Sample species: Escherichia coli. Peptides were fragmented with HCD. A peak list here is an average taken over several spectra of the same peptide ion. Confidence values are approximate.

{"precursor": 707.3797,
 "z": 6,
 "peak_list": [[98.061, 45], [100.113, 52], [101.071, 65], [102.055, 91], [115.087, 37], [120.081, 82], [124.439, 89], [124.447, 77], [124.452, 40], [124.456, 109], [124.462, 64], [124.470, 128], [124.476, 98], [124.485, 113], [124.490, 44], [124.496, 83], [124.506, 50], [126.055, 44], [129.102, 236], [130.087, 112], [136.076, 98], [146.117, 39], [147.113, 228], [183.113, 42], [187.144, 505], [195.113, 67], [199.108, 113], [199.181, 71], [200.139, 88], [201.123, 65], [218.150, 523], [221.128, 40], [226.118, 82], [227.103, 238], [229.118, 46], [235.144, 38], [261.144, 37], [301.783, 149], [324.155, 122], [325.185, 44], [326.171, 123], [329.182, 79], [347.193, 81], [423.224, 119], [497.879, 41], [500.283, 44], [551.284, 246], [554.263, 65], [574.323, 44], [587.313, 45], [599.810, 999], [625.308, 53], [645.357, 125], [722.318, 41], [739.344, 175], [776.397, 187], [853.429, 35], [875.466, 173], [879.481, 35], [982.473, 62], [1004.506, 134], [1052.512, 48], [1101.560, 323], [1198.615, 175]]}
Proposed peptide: TLFILITISFFMMRLAPGSPFTGERTLPPEVMANIEAK (90%)
Elemental formula: C196H312N46O52S3
Matched intensity: 72%
Bond coverage: 10 of 37
Fragment ions: 599.810 [y11++]; 218.150 [y2]; 187.144 [a2]; 1101.560 [y10]; 551.284 [y10++]; 227.103 [int. PE]; 129.102 [y1-H2O]; 147.113 [y1]; 776.397 [y7]; 1198.615 [y11]; 875.466 [y8]; 1004.506 [y9]; 645.357 [y6]; 326.171 [int. PEV]; 324.155 [int. PPE]; 423.224 [int. PPEV]; 199.108 [int. PE-CO]; 130.087 [y1-NH3]; 102.055 [immonium E]; 200.139 [y2-H2O]; 120.081 [immonium F]; 226.118 [int. APG]; 347.193 [y3]; 329.182 [y3-H2O]; 195.113 [int. PP]; 554.263 [int. PPEVM]; 201.123 [y2-NH3]; 625.308 [int. PPEVMA]; 229.118 [int. EV]; 500.283 [int. ERTL]; 574.323 [y5]